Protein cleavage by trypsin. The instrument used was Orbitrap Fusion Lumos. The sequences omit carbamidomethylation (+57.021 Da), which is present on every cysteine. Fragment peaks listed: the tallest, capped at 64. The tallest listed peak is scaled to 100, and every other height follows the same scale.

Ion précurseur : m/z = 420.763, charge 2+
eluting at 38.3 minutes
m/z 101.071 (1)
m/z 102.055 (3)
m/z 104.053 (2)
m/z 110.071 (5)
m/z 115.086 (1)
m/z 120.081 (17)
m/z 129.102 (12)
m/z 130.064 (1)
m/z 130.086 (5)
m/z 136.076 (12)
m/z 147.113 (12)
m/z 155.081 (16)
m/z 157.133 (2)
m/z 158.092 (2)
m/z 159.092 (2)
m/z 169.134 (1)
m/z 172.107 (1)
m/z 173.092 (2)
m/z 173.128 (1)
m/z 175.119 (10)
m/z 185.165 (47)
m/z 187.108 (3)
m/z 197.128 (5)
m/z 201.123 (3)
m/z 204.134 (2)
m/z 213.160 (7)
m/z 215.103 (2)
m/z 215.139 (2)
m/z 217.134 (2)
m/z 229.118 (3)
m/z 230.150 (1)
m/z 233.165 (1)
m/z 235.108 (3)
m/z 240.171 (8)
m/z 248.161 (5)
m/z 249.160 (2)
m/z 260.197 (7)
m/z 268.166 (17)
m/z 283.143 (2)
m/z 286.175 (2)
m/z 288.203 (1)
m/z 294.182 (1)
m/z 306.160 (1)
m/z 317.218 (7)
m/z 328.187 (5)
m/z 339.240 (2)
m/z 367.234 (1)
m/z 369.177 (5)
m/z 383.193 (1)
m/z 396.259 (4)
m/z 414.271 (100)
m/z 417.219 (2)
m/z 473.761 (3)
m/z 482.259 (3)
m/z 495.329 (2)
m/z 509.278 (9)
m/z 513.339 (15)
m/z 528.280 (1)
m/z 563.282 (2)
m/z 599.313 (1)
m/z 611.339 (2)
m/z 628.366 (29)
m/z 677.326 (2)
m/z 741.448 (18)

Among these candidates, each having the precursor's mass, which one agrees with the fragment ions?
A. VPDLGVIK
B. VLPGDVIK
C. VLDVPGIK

Candidate C.

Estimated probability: 0.99
Fragment assignments: 129.102 (y1-H2O), 130.086 (y1-NH3), 147.113 (y1), 155.081 (int PG), 169.134 (int VP-CO), 185.165 (a2), 187.108 (int DV-CO), 197.128 (int VP), 201.123 (int LD-CO), 213.160 (b2), 215.103 (int DV), 229.118 (int LD), 260.197 (y2), 268.166 (int PGI), 317.218 (y3), 328.187 (b3), 367.234 (int VPGI), 369.177 (int DVPG), 396.259 (y4-H2O), 414.271 (y4), 513.339 (y5), 611.339 (y6-NH3), 628.366 (y6), 741.448 (y7)